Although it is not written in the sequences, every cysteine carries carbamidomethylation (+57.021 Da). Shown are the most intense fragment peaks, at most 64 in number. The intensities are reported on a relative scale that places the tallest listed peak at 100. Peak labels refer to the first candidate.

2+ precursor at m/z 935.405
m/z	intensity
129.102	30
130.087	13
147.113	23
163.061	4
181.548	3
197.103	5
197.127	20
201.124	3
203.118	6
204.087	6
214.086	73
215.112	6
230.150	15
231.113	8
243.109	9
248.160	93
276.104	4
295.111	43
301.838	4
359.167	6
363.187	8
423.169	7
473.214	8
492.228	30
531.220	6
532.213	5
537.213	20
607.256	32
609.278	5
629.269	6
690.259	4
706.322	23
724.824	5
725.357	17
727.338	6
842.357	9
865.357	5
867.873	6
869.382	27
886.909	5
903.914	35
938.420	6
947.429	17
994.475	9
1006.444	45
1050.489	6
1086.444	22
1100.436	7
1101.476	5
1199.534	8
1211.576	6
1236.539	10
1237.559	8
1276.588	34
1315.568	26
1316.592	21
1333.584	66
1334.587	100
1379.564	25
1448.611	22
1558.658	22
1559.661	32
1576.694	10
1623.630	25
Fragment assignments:
129.102: y1-H2O
130.087: y1-NH3
147.113: y1
215.112: int(QN-CO)
230.150: y2-H2O
231.113: b2-CH4SO
243.109: int(QN)
248.160: y2
295.111: b2
363.187: y3
423.169: b3
473.214: b4-CH4SO
492.228: y4
531.220: int(TEHY)
537.213: b4
607.256: y5
706.322: y6
727.338: int(PTEHYV)
869.382: y7
1006.444: y8
1236.539: y10
1315.568: y11-H2O
1333.584: y11
1334.587: y11 M+1
1558.658: y13-NH3
1559.661: y13-NH3 M+1
Rank 1: FM[+15.9949]QNPTEHYVDEDTK (confident)
Molecular formula: C80H116N20O30S; Calculated monoisotopic mass: 1868.7887 Da; Share of listed intensity explained: 60%; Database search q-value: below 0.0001; Source protein: ATP-dependent RNA helicase SUB2 (SMACR_05233, A0A8S8ZT97); Protein positions: 249-263; Protein's organism: Sordaria macrospora; Precursor neutral mass: 1868.795 Da

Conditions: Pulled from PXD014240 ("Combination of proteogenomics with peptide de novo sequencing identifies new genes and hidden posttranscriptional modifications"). This one is from Sordaria macrospora. Conditions of this sample: strain: R19027 (wild type); genotype: wild type; genome: PRJNA391581; material: mycelium; time: 7 days; medium: BMM liquid medium; method: trypsin digestion, pH 8. The digest was prepared with trypsin.